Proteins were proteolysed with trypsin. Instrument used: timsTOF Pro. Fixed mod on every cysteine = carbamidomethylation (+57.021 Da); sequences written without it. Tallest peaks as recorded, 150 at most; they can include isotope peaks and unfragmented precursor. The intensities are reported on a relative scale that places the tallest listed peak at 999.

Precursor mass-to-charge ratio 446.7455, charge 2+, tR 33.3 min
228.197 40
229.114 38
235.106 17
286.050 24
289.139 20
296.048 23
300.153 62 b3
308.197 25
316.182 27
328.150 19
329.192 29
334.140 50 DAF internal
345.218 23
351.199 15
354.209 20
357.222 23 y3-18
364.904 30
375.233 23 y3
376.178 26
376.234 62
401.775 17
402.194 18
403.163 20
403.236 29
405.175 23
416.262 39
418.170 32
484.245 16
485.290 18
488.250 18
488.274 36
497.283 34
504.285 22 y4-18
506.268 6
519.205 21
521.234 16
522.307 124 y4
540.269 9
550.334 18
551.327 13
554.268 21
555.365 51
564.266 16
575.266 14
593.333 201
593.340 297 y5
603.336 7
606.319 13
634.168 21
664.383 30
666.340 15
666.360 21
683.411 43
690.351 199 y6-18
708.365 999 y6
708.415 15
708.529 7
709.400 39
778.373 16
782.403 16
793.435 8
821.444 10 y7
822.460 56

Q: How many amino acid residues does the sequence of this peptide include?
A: 8 amino acid residues.

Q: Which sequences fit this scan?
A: ALDAFLSR, probability 0.99

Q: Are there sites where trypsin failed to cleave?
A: Missed cleavages: none.

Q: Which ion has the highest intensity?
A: m/z 708.365, ion y6, the last 6 residues (DAFLSR), charge 1+.

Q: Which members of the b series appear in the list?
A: b3.